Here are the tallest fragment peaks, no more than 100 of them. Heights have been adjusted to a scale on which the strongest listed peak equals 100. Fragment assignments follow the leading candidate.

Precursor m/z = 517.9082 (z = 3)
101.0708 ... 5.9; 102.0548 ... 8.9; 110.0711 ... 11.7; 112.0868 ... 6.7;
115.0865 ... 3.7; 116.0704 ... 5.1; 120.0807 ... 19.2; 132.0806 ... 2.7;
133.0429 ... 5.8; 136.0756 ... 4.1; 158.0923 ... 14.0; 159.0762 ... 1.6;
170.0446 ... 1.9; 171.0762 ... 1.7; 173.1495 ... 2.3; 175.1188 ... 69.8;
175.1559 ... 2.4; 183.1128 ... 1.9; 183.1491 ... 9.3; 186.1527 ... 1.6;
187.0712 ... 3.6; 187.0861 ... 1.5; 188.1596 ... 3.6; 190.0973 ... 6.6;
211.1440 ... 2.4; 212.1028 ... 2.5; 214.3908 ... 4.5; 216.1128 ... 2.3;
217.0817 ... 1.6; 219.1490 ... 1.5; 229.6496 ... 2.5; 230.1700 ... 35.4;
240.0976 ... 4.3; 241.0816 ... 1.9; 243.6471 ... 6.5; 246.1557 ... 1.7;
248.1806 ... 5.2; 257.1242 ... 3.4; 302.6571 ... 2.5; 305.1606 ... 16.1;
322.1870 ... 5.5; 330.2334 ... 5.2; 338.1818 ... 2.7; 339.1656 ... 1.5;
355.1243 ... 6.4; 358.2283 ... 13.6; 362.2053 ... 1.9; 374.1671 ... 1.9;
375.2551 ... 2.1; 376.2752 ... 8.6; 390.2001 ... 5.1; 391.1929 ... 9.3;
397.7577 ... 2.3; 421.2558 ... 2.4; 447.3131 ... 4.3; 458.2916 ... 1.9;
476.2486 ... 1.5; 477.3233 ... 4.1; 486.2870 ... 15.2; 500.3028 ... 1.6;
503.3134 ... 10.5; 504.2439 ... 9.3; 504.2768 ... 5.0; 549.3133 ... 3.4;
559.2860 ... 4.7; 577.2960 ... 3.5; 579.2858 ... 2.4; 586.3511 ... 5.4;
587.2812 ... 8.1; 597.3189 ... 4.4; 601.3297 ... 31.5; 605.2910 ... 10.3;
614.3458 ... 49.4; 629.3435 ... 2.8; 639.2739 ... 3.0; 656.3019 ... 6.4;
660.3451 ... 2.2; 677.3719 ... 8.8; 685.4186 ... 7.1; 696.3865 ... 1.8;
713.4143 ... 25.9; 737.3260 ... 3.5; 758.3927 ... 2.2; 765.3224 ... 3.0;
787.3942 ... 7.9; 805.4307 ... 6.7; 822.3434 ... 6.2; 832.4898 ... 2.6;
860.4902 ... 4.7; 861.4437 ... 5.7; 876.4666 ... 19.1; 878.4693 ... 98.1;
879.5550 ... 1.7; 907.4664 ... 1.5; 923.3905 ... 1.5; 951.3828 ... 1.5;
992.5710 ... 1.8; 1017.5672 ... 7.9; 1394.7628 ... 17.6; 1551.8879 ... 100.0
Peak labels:
y1: 175.1188
y3: 391.1929
y4: 504.2768
y5: 601.3297
y7: 787.3942
b1: 390.2001
b2: 504.2439
b3: 605.2910
b4: 765.3224
b5: 822.3434
b6: 951.3828
y1-NH3: 158.0923
y3-NH3: 374.1671
b3-H2O: 587.2812
a1: 362.2053
a2: 476.2486
a3: 577.2960
a4: 737.3260
a6: 923.3905
immonium E: 102.0548
immonium R-NH3: 112.0868
immonium C(cam): 133.0429
whole tag: 230.1700
Peptide call: (tmt)-C(cam)NTC(cam)GEPITDR
Est. probability: 99%
Lower-ranked matches: none
Calculated monoisotopic mass: 1550.7020 Da; Mass error: +0.5 ppm; Matched intensity: 28%; Cleavages seen: 9 of 10; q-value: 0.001; Source protein: Zyxin (ZYX, Q15942); Order not fixed by the main ion series: T9-D10

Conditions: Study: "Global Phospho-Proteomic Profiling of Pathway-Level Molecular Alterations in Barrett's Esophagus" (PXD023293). The specimen is from Homo sapiens. Biopsies lysed in 8 M urea, homogenized, reduced/alkylated, trypsin digested, TMT-11plex labelled and pooled; offline reverse-phase fractionation (discovery cohort); TiO2 phosphopeptide enrichment; Easy nLC 1200 nanoflow LC on Q Exactive HF-X, HCD; MaxQuant search. Protein cleavage by trypsin. Instrument used: Q Exactive HF-X. These are deconvoluted peaks, so an ion of higher charge, the precursor included, can appear at its 1+ m/z.